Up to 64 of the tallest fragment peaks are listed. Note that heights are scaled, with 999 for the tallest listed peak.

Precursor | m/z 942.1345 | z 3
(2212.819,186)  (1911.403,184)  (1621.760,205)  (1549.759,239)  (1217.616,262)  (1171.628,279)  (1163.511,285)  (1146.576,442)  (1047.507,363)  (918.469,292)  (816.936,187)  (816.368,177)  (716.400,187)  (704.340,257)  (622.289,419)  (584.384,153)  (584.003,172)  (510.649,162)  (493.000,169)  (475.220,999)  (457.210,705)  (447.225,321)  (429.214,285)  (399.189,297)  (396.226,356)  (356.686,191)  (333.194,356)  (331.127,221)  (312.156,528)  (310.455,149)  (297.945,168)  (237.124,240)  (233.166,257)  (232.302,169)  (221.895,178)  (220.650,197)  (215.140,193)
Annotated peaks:
215.140  int IT
312.156  b3
331.127  int TGGD
333.194  y2
396.226  int PLGQ
447.225  a4
457.210  b4-H2O
475.220  b4
622.289  b5
704.340  y5
918.469  y7
1047.507  y8
1146.576  y9
1217.616  y10
1549.759  y13
Peptide call: [-17.0265]-QVTYFITGGDPLGQFAVETIQNEWK
Confidence in the match: 90%
PTMs: cyclisation to pyroglutamate on the N-terminus; Mass error: +2.2 ppm; Intensity explained: 57%; Order taken from the database: Q1-T3, I6-L12, G13-F15, T19-I20, Q21-E23, W24-K25

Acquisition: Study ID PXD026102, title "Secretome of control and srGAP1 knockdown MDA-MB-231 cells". The sample is from Homo sapiens. The sample: strain: MDA-MB-231; material: conditioned medium (secretome); health: breast cancer; time: 48 h conditioning. Peptides were produced with trypsin as the protease. Acquisition instrument: Q Exactive HF.